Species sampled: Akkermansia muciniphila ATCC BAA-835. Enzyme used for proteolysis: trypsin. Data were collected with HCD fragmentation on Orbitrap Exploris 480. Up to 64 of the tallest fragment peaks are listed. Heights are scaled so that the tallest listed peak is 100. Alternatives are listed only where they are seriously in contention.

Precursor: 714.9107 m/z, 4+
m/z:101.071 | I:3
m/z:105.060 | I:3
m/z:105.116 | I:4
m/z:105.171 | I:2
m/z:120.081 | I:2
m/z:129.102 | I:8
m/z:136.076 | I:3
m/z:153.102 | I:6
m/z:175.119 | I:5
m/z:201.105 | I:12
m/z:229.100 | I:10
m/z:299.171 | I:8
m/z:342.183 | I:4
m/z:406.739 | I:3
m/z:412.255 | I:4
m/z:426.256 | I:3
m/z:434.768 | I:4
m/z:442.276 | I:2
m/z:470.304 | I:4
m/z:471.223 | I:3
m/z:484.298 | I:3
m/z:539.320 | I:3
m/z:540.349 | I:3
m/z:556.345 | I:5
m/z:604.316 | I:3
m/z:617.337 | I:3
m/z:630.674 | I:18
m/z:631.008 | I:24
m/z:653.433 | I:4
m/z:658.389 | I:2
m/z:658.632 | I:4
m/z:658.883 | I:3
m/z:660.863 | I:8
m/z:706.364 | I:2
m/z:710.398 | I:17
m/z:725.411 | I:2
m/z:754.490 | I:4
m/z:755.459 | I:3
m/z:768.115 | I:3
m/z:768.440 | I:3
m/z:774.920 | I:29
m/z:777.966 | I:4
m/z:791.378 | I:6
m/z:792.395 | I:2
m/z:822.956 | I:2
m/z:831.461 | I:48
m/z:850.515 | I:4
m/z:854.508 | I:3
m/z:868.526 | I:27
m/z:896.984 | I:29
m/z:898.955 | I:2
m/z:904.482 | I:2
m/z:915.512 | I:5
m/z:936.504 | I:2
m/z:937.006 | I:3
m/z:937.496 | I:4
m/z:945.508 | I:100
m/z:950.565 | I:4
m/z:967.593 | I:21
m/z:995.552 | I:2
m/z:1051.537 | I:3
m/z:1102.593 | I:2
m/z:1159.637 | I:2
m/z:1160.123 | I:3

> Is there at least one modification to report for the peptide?
Reportable modification: yes; propionamide on C19.

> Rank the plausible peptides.
IGQLKLTNVPMLEVLRFIC[+71.0371]SNAGLR
Confidence in the match: probable, 90%

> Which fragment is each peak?
imm(Q)	101.071
imm(F)	120.081
b2-H2O	153.102
y1	175.119
internal-PM-CO	201.105
internal-PM	229.100
b3	299.171
internal-PML	342.183
b4	412.255
b8-NH3 2+	426.256
b8 2+	434.768
b9 2+	484.298
b5	540.349
y10 2+	604.316
y6	617.337
y16 3+	630.674
y16 3+ isotope	631.008
b6	653.433
y11 2+	660.863
y12 2+	710.398
b7	754.490
y13 2+	774.920
y7	791.378
y14-NH3 2+	822.956
y14 2+	831.461
b8-H2O	850.515
b8	868.526
y15 2+	896.984
y16-H2O 2+	936.504
y16-H2O 2+ isotope	937.006
y16 2+	945.508
b9-NH3	950.565
b9	967.593
y9	1051.537
y19 2+	1102.593

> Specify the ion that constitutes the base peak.
The peak at m/z 945.508 belongs to y16 2+, i.e. the last 16 residues (PMLEVLRFICSNAGLR), charge 2+.